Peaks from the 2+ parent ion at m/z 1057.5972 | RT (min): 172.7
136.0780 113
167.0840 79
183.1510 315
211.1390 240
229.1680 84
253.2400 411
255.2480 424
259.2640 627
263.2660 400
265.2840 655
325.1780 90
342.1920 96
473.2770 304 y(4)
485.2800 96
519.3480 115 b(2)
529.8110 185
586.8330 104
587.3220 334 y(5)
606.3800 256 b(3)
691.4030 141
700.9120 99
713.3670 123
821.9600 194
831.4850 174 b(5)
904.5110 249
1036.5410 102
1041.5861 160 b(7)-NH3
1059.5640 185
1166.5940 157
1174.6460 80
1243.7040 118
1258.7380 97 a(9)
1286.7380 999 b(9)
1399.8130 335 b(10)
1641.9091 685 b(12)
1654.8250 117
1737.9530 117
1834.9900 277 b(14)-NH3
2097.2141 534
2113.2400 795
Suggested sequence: [+304.2071]-TISPQNIDILQNPLMI [0.90]
Molecular formula: C88[13C]7H161N21[15N]2O28S
Calculated mass: 2113.1778 Da
Precursor error: +1.0 ppm
Explained intensity: 35%
From protein: Alpha-galactosidase (Naga, G3I0F7)
Order taken from the database: T1-I2, P4-Q5, N6-I9, P13-I16

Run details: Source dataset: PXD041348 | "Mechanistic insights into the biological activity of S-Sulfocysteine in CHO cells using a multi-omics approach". Material from Cricetulus griseus was analysed. Protease: trypsin. Instrument = timsTOF Pro.